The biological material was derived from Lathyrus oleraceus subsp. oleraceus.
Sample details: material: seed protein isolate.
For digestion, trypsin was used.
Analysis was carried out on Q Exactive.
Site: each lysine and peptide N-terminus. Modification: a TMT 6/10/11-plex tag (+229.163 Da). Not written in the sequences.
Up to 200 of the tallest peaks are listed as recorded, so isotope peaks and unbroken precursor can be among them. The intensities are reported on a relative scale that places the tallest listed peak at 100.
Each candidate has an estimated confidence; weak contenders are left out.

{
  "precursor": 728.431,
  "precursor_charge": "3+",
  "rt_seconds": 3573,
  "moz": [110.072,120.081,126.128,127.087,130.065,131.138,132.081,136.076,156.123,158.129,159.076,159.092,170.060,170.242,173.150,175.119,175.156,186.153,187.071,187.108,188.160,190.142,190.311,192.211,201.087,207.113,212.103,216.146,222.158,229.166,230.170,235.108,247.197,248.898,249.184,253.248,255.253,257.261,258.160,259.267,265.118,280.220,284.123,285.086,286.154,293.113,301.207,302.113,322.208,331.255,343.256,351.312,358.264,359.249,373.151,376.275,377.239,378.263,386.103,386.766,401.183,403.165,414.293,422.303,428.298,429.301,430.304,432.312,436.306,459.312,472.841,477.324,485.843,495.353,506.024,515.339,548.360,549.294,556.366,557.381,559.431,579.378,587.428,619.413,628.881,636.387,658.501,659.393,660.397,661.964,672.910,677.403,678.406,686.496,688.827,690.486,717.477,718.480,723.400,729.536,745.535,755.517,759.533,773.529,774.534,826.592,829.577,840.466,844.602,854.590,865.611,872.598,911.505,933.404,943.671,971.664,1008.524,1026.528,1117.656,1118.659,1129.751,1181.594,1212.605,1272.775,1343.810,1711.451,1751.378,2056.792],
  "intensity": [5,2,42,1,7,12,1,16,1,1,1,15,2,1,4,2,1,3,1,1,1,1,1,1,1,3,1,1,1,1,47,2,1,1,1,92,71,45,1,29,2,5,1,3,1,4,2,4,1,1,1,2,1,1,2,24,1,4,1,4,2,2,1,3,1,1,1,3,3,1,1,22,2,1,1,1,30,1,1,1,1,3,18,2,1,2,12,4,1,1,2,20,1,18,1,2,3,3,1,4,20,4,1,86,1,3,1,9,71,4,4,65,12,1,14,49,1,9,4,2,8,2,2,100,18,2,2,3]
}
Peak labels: [(126.128, "tag reporter"), (131.138, "tag reporter"), (136.076, "imm(Y)"), (159.076, "DA-CO internal"), (159.092, "imm(W)"), (187.071, "DA internal"), (187.108, "VS internal"), (201.087, "EA internal"), (207.113, "AY-CO internal"), (230.170, "tag ion"), (235.108, "AY internal"), (258.160, "VW-CO internal"), (265.118, "YE-CO internal"), (286.154, "VW internal"), (293.113, "YE internal"), (302.113, "WD internal"), (358.264, "y1-H2O"), (359.249, "y1-NH3"), (373.151, "WDA internal"), (376.275, "y1"), (378.263, "b3-H2O 2+"), (401.183, "VWD internal"), (459.312, "y2-H2O"), (477.324, "y2"), (548.360, "y3"), (559.431, "a1"), (579.378, "b6 2+"), (587.428, "b1"), (658.501, "a2"), (659.393, "y4-H2O"), (660.397, "y4-H2O M+1"), (677.403, "y4"), (678.406, "y4 M+1"), (686.496, "b2"), (745.535, "a3"), (755.517, "b3-H2O"), (773.529, "b3"), (774.534, "b3 M+1"), (840.466, "y5"), (844.602, "a4"), (854.590, "b4-H2O"), (872.598, "b4"), (911.505, "y6"), (943.671, "a5"), (971.664, "b5"), (1008.524, "y7-H2O"), (1026.528, "y7"), (1212.605, "y8"), (1272.775, "b7"), (1343.810, "b8")]
Possible sequences:
1. KVSVVWDAYEATK | 99%
Modifications: only the fixed ones
Molecular formula: C93[13C]12H166N19[15N]3O27
Bond coverage: 12 of 12
Observed mass: 2182.271 Da
Order not fixed by the main ion series: none